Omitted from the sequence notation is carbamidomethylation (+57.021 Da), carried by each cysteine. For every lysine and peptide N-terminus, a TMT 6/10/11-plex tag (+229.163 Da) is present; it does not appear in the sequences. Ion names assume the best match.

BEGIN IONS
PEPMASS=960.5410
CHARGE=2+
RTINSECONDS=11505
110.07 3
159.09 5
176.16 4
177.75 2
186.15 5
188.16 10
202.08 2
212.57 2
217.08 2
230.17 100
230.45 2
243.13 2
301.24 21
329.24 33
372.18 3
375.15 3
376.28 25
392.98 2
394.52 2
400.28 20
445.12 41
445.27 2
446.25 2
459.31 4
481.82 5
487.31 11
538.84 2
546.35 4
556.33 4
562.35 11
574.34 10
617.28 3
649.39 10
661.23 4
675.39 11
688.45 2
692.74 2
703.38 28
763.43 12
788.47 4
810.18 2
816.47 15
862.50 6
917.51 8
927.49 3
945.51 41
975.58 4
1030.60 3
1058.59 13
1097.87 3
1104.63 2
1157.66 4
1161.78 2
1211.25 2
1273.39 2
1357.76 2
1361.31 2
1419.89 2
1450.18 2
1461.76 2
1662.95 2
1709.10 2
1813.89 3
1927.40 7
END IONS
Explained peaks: 376.28 y1+ | 562.35 y2+ | 649.39 y3+ | 763.43 y4+ | 862.50 y5+ | 975.58 y6+ | 1104.63 y7+ | 329.24 b1+ | 400.28 b2+ | 487.31 b3+ | 574.34 b4+ | 703.38 b5+ | 816.47 b6+ | 945.51 b7+ | 1058.59 b8+ | 1157.66 b9+ | 556.33 b4-H2O+ | 927.49 b7-H2O+ | 301.24 a1+ | 459.31 a3+ | 546.35 a4+ | 675.39 a5+ | 788.47 a6+ | 917.51 a7+ | 1030.60 a8+ | 202.08 int(NS) | 217.08 int(SE) | 243.13 int(EL) | 372.18 int(ELE) | 375.15 int(ASSE) | 159.09 Imm-W | 230.17 intact tag
Peptide: VASSELELVNSWK [strong, 90%]
Mods: only the fixed ones
Theoretical neutral mass: 1919.0770 Da
Precursor error: -5.0 ppm
Intensity explained: 76%
Source protein: Mucin-6 (MUC6, Q6W4X9)
Residues: 1020-1032
Protein's organism: Homo sapiens
Termini: one end was not made by the enzyme

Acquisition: Source species: Homo sapiens. Cell-free seminal plasma; reduction with TCEP, alkylation with IAA, acetone precipitation, trypsin digestion; TMT 10-plex labelling, C18 clean-up; nano-LC C18 320 min gradient on LTQ-Orbitrap Velos, positive mode, top-50 HCD MS2. Recorded for this sample: material: seminal plasma. The digestion used trypsin. The peptide ions were fragmented by HCD; the mass spectrometer was LTQ Orbitrap Velos.